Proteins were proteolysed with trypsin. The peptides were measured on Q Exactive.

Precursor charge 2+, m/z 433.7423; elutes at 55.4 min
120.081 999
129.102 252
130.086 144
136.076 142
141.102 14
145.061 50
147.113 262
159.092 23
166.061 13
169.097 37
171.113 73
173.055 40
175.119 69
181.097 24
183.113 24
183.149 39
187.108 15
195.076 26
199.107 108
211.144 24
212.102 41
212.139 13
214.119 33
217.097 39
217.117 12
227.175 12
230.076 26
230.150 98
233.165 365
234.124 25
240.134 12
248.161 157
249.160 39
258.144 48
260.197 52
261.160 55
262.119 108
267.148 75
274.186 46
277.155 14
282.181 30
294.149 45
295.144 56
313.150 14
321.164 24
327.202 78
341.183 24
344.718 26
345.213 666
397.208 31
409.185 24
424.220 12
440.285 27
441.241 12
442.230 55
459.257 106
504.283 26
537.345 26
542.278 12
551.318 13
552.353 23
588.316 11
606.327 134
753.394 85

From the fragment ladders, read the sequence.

The precursor's neutral mass is 865.470 Da, given m/z 433.7423 and charge 2+.

y-ion series, C-terminus onward, starting at 19.018 (water plus a proton):
y1 147.113: +128.095 = K
y2 248.161: +101.048 = T
y3 345.213: +97.052 = P
y4 459.257: +114.044 = N
y5 606.327: +147.070 = F
y6 753.394: +147.067 = F
End of the y ladder to MH+: 113.08 = L/I

Matched to LFFNPTK, 865.470 Da calc. These steps cannot tell L from I.

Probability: 99%
Identified fragments:
147.11: y1 +K
248.16: y2 +T
345.21: y3 +P
459.26: y4 +N
606.33: y5 +F
753.39: y6 +F
261.16: b2 +LF
129.10: y1-H2O
130.09: y1-NH3
230.15: y2-H2O
327.20: y3-H2O
441.24: y4-H2O
442.23: y4-NH3
588.32: y5-H2O
233.17: a2
171.11: int. PT-CO
181.10: int. PT-H2O
199.11: int. PT
212.10: int. NP
234.12: int. FN-CO
262.12: int. FN
267.15: int. FF-CO
295.14: int. FF
313.15: int. NPT
409.19: int. FFN
120.08: immonium F